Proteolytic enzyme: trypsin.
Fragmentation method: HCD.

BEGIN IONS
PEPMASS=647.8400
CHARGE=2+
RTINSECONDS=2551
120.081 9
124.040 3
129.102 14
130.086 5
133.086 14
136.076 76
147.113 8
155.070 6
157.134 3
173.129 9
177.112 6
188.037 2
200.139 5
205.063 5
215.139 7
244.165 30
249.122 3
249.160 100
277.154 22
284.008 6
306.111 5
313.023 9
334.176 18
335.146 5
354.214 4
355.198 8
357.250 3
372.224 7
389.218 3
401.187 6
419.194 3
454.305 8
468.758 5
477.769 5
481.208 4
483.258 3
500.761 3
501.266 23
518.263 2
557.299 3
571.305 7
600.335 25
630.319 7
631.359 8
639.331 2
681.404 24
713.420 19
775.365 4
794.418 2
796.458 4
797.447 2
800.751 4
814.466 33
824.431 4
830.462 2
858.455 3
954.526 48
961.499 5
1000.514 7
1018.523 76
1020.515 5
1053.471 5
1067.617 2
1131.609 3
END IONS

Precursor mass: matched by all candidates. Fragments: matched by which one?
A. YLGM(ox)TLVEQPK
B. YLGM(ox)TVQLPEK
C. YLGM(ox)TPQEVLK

A, i.e. YLGM(ox)TLVEQPK. Looking at matched b and y ions, we get 14 for A, 9 for B and 9 for C.

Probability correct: 0.99
Fragment ions: 147.113 y1, 244.165 y2, 372.224 y3, 501.266 y4, 600.335 y5, 713.420 y6, 814.466 y7, 961.499 y8, 1018.523 y9, 1131.609 y10, 277.154 b2, 334.176 b3, 481.208 b4, 794.418 b7, 129.102 y1-H2O, 130.086 y1-NH3, 354.214 y3-H2O, 355.198 y3-NH3, 483.258 y4-H2O, 796.458 y7-H2O, 797.447 y7-NH3, 954.526 y9-CH4SO, 1000.514 y9-H2O, 500.761 y9-H2O 2+, 557.299 y10-H2O 2+, 518.263 b5-CH4SO, 249.160 a2, 639.331 parent-NH3 2+, 205.063 internal GM(ox), 215.139 internal TL, 306.111 internal GM(ox)T, 419.194 internal LGM(ox)T, 136.076 Imm-Y